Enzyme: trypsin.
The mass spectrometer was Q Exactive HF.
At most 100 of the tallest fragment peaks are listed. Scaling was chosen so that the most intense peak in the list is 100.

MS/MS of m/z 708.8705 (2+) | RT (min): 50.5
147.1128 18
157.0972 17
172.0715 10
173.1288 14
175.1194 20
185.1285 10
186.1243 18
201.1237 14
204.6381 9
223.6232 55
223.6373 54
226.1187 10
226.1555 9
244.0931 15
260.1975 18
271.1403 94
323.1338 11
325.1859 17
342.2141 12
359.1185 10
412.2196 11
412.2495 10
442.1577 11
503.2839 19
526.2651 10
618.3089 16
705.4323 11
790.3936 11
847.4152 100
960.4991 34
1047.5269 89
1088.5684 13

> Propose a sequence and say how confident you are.
VGNVSLGATDQDIK, 99%

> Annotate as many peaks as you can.
y8 847.4152, b3 271.1403, y10 1047.5269, y9 960.4991, y4 503.2839, y1 147.1128, y2 260.1975, b2 157.0972, y5 618.3089, internal-DQ 244.0931, internal-SL-CO 173.1288, internal-SL 201.1237, y7 790.3936, internal-GN 172.0715, internal-DQD 359.1185

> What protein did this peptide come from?
Protein vip1 (KK1_039234, A0A151RAQ5), residues 6 to 19.